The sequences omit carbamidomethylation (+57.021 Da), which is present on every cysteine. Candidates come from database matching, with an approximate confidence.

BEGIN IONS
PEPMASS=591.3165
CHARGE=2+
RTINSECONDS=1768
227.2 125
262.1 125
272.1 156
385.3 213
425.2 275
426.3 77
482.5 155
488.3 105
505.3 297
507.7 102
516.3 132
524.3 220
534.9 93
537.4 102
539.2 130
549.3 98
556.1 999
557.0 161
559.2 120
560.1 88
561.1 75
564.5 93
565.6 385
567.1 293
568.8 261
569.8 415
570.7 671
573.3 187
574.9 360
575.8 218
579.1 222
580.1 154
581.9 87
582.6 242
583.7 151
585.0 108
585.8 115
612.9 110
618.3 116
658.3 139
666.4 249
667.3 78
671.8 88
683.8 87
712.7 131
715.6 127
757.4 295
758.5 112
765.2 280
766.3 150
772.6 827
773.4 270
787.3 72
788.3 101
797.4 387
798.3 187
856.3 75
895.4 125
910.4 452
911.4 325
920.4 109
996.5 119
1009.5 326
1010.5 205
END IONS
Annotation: y2 262.1; b3 272.1; b4 385.3; y3 425.2; y3+i 426.3; y9²⁺ 505.3; b5 516.3; y4 524.3; b7 658.3; y6 666.4; y6+i 667.3; b8 757.4; b8+i 758.5; y7 797.4; y7+i 798.3; y8 910.4; y8+i 911.4; b9 920.4; y9 1009.5; y9+i 1010.5
Likeliest peptide: TAVLMAAVYDK (near certain)
Mods: none
Elemental formula: C53H88N12O16S
Theoretical neutral mass: 1180.6162 Da
Explained intensity: 33%
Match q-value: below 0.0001
Stretches of unproven order: T1-A2, D10-K11

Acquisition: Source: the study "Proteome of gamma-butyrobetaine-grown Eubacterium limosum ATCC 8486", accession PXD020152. Organism of origin: Eubacterium limosum. Recorded for this sample: strain: ATCC 8486; genome: CP019962.1; material: cells; treatment: gamma-butyrobetaine as growth substrate; dose: 50 mM; medium: defined anaerobic low salt medium. Proteins were subjected to digestion with trypsin. The instrument in this experiment was Orbitrap Fusion. Expect fragment mass errors of up to 0.5 m/z.